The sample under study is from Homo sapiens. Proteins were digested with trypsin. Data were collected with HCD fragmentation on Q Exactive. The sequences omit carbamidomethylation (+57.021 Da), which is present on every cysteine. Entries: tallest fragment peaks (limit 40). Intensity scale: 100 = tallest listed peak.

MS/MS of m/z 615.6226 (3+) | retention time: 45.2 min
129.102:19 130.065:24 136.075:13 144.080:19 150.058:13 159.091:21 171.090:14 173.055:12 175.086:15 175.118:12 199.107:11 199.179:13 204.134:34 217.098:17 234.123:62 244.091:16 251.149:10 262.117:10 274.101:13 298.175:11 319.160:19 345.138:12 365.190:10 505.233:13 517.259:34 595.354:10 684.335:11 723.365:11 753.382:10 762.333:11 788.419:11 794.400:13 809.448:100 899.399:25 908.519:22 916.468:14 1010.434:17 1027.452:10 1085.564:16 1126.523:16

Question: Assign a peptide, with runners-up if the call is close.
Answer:
1) NFTDGALVQHQEWDGK: 99%

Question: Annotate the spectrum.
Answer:
234.123 a2
204.134 y2
899.399 y7
159.091 imm. W
319.160 y3
129.102 y1-H2O
1010.434 y8-NH3
1126.523 y9
244.091 internal-DGA
274.101 internal-TDG
505.233 y4
345.138 internal-TDGA
684.335 y12^2+
762.333 y6
1027.452 y8
262.117 b2
365.190 internal-VQH

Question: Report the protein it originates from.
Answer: Fatty acid-binding protein 5 (FABP5, Q01469), residues 88 to 103; number of other genes with the same peptide: 1.

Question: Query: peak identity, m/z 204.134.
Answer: m/z: 204.134 | Ion: y2 | Description: the last 2 residues (GK), charge 1+